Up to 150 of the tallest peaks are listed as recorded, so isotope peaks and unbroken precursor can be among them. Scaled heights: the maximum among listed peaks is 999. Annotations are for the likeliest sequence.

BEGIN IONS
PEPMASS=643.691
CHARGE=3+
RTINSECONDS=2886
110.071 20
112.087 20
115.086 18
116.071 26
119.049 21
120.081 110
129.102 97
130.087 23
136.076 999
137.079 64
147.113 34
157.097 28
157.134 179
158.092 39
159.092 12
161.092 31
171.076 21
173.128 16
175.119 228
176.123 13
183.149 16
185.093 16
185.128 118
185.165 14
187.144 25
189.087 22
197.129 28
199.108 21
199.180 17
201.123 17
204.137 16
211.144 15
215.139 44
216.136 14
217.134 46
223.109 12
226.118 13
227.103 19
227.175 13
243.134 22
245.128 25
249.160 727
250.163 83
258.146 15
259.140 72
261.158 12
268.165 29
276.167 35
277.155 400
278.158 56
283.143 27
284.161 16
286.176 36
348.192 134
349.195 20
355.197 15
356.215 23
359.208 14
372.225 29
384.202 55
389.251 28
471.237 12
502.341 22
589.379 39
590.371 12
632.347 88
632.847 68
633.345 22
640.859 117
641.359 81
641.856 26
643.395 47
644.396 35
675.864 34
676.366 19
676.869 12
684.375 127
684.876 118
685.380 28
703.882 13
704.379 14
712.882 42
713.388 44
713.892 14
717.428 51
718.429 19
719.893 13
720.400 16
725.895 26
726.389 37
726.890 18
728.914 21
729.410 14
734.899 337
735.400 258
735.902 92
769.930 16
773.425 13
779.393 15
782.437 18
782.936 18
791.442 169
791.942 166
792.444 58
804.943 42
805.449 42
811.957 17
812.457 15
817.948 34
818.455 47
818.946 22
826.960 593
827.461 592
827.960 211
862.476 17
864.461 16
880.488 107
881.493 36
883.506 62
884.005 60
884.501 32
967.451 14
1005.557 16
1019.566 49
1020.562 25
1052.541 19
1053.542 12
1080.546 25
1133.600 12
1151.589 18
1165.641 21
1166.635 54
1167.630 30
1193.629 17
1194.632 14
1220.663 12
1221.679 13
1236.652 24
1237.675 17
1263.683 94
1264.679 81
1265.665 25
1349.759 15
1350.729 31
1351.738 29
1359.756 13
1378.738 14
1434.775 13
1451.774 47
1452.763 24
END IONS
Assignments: y1 +R = 175.119; y2 +T = 276.167; y3 +L = 389.251; y6 +QSL = 717.428; y7 +Y = 880.488; y10++ +PFR = 640.859; y11++ +S = 684.375; y12++ +T = 734.899; y13++ +I = 791.442; y14++ +A = 826.960; y15++ +L = 883.506; b2 +YL = 277.155; b3 +A = 348.192; y1-NH3 = 158.092; y3-NH3 = 372.225; y7-H2O = 862.476; y8-NH3 = 1019.566; y9-H2O = 1165.641; y9-NH3 = 1166.635; y10-NH3 = 1263.683; y10-NH3++ = 632.347; y11-NH3 = 1350.729; y11-NH3++ = 675.864; y12-NH3 = 1451.774; y12-H2O++ = 725.895; y12-NH3++ = 726.389; y13-H2O++ = 782.437; y14-H2O++ = 817.948; b14-H2O++ = 818.455; a2 = 249.160; int. SP-CO = 157.097; int. LA-CO = 157.134; int. TS-CO = 161.092; int. TS-H2O = 171.076; int. SL-CO = 173.128; int. SP = 185.093; int. LA = 185.128; int. IT-CO = 187.144; int. TS = 189.087; int. IT-H2O = 197.129; int. LL-CO = 199.180; int. SL = 201.123; int. IT = 215.139; int. PF-CO = 217.134; int. LL = 227.175; int. PF = 245.128; int. AIT-H2O = 268.165; int. AIT = 286.176; immonium R-NH3 = 112.087; immonium F = 120.081; immonium Y = 136.076; immonium Y 13C = 137.079; y1 13C = 176.123; a2 13C = 250.163; b2 13C = 278.158; b3 13C = 349.195; y10-NH3++ 13C = 632.847; y10-NH3++ 13C2 = 633.345; y10++ 13C = 641.359; y10++ 13C2 = 641.856; y11-NH3++ 13C = 676.366; y11-NH3++ 13C2 = 676.869; y11++ 13C = 684.876; y11++ 13C2 = 685.380; y6 13C = 718.429; y12-NH3++ 13C = 726.890; y12++ 13C = 735.400; y12++ 13C2 = 735.902; y13-H2O++ 13C = 782.936; y13++ 13C = 791.942; y13++ 13C2 = 792.444; y14++ 13C = 827.461; y14++ 13C2 = 827.960; y7 13C = 881.493; y15++ 13C = 884.005; y15++ 13C2 = 884.501; y8-NH3 13C = 1020.562; y9-NH3 13C = 1167.630; y10-NH3 13C = 1264.679; y11-NH3 13C = 1351.738
Possible identities:
  YLAITSPFRYQSLLTR, very high, 99%
Formula: C90H141N23O24
Share of listed intensity explained: 84%
Backbone bonds with an ion: 11 of 15
Order taken from the database: P7-R9, Q11-L13

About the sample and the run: Sample conditions: run type: standard. The method of fragmentation was HCD. Sample: chemically synthesised peptides.